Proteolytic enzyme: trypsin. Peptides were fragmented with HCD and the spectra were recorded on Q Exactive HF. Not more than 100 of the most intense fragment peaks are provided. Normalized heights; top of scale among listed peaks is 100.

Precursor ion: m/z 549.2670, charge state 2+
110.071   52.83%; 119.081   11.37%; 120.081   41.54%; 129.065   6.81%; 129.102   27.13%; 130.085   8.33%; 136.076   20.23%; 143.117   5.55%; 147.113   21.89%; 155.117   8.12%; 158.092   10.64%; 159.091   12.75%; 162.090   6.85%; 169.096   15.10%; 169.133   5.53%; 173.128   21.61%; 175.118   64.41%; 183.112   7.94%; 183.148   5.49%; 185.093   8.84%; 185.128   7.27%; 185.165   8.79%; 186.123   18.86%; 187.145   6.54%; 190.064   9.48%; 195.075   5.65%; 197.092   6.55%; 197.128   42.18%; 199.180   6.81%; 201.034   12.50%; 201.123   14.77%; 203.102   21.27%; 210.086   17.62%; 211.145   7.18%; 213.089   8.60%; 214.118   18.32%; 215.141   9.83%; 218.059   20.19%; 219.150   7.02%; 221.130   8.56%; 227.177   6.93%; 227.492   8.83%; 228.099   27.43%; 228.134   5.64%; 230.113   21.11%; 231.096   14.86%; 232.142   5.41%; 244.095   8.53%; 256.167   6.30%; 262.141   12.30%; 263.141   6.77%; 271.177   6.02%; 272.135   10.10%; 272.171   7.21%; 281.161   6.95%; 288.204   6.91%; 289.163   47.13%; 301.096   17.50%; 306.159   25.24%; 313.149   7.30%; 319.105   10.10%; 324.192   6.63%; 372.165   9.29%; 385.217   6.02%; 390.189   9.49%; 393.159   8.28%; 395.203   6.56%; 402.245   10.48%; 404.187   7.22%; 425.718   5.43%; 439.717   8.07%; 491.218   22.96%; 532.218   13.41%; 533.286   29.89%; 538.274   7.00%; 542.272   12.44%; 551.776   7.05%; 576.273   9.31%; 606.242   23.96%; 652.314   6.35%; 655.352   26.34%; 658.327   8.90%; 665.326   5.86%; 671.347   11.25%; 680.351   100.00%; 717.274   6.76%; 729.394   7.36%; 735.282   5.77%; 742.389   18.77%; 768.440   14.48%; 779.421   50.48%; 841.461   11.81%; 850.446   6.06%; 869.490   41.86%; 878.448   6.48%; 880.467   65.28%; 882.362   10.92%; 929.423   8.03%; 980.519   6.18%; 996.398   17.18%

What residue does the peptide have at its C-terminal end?
R, that is, arginine.

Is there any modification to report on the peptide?
Yes. Modification entry: carbamidomethylation on C2.

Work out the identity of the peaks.
175.118: y(1) | 288.204: y(2) | 402.245: y(3) | 533.286: y(4) | 680.351: y(5) | 779.421: y(6) | 880.467: y(7) | 218.059: b(2) | 319.105: b(3) | 158.092: y(1)-NH3 | 271.177: y(2)-NH3 | 385.217: y(3)-NH3 | 301.096: b(3)-H2O | 190.064: a(2) | 393.159: internal-FMN | 120.081: imm(F)

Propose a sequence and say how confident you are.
{"GC[Carbamidomethyl]TVFMNLR": "99%"}
Likely interfering peptide: TQTILFYGR/2 at m/z 549.80, with 230.113: b(2) | 232.142: y(2) | 395.203: y(3) | 542.272: y(4) | 655.352: y(5) | 768.440: y(6) | 869.490: y(7)